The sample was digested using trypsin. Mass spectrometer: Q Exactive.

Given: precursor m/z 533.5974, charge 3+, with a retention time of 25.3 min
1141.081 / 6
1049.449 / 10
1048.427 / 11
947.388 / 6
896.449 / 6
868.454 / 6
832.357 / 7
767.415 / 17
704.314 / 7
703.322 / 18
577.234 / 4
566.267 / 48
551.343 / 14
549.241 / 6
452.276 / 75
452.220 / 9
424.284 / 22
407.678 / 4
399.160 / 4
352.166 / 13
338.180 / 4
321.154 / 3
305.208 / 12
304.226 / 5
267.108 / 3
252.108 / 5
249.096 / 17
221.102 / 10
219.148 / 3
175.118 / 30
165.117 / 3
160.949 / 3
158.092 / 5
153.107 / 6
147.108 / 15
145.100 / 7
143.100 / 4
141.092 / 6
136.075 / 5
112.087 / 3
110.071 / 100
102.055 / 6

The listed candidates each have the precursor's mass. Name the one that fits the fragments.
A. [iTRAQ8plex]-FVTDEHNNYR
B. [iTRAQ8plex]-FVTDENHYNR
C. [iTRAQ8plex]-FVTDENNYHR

A fits best. Matches among the b and y ions: 13 for A, 11 for B and 10 for C.

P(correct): 99%
Peak identities: {"102.055": "imm E", "110.071": "imm H", "112.087": "imm R-NH3", "136.075": "imm Y", "158.092": "y1-NH3+", "175.118": "y1+", "249.096": "EH-H2O internal", "252.108": "HN internal", "267.108": "EH internal", "305.208": "tag ion", "321.154": "y2-NH3+", "338.180": "y2+", "352.166": "y5++", "407.678": "y6-H2O++", "424.284": "a1+", "452.220": "y3+", "452.276": "b1+", "549.241": "y4-NH3+", "551.343": "b2+", "566.267": "y4+", "703.322": "y5+", "704.314": "b9-NH3++", "767.415": "b4+", "832.357": "y6+", "896.449": "b5+", "947.388": "y7+", "1048.427": "y8+"}